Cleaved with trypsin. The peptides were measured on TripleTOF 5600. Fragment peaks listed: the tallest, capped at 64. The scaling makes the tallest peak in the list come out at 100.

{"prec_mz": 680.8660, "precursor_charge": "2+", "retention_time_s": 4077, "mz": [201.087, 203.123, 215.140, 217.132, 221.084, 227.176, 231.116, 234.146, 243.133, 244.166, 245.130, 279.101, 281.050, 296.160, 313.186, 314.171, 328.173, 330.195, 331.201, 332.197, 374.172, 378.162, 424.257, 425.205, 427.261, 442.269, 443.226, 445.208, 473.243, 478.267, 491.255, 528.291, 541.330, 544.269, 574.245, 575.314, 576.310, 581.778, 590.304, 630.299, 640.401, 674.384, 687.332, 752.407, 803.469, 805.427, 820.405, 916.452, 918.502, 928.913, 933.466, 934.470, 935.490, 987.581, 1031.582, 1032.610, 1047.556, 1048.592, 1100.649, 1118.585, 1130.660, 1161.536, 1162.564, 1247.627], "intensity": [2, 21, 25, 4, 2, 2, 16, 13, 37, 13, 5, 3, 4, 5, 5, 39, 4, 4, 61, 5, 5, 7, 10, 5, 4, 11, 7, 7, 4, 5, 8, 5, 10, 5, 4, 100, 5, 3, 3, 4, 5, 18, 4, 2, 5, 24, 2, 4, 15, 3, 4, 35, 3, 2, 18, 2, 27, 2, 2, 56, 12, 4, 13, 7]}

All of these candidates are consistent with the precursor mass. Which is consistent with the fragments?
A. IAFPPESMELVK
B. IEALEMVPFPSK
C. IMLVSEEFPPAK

B; IEALEMVPFPSK. Matched b and y ions per candidate: 2 for A, 14 for B and 2 for C.

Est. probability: 99%
Identified fragments: internal EA (201.087) | internal MV-CO (203.123) | a2 (215.140) | internal PF-CO (217.132) | internal MV (231.116) | y2 (234.146) | b2 (243.133) | internal PF (245.130) | b3-H2O (296.160) | y3-H2O (313.186) | b3 (314.171) | y3 (331.201) | internal LEM (374.172) | b4 (427.261) | internal ALEM (445.208) | internal LEMV (473.243) | y4 (478.267) | y5 (575.314) | y6 (674.384) | b6 (687.332) | y7 (805.427) | y8-H2O (916.452) | y8 (934.470) | y9 (1047.556) | y10 (1118.585) | y11 (1247.627)